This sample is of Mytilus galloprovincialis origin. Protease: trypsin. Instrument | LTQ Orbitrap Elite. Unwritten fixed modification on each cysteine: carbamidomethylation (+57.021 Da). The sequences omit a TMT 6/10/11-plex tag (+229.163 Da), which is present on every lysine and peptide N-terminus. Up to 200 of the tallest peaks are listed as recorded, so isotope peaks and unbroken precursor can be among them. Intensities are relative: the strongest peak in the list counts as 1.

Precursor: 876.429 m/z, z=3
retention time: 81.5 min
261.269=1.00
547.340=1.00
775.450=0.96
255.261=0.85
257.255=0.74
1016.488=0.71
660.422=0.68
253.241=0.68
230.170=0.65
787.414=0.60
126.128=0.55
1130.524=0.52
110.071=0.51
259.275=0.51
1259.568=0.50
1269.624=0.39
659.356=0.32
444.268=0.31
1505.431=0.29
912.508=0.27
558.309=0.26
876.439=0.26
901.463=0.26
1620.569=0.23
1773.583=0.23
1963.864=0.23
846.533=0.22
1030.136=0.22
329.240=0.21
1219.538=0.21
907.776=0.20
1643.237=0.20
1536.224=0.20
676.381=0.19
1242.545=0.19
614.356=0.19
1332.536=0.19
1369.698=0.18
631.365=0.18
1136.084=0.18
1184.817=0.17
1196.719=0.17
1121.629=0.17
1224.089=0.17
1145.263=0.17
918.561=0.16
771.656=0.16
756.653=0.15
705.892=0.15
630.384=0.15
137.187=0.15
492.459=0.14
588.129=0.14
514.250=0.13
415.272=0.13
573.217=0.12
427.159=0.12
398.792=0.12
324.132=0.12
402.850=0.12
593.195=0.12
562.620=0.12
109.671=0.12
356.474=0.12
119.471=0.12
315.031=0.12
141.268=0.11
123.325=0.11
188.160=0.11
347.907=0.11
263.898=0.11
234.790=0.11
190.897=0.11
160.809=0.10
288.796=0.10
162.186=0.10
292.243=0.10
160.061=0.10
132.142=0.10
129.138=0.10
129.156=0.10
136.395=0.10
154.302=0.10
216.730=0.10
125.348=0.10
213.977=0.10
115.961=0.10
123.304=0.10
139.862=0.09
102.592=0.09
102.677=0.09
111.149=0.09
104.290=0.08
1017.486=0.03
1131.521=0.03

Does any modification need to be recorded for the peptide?
None.

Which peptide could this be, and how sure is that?
VDNTQNDNEVGNDAHDIGNK
Assignment confidence: 99%

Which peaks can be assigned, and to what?
- 547.340: y3 +GNK
- 660.422: y4 +I
- 775.450: y5 +D
- 912.508: y6 +H
- 1269.624: y10
- 329.240: b1 +V
- 444.268: b2 +D
- 558.309: b3 +N
- 659.356: b4 +T
- 787.414: b5 +Q
- 901.463: b6 +N
- 1016.488: b7 +D
- 1130.524: b8 +N
- 1259.568: b9 +E
- 1242.545: b9-NH3
- 631.365: a4
- 324.132: internal DAH
- 110.071: immonium H
- 230.170: intact tag
- 126.128: tag reporter
- 129.138: tag reporter
- 1017.486: b7 M+1
- 1131.521: b8 M+1

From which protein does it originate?
SAM domain-containing protein (MGAL_10B032726, A0A8B6EMG7), residues 360 to 379.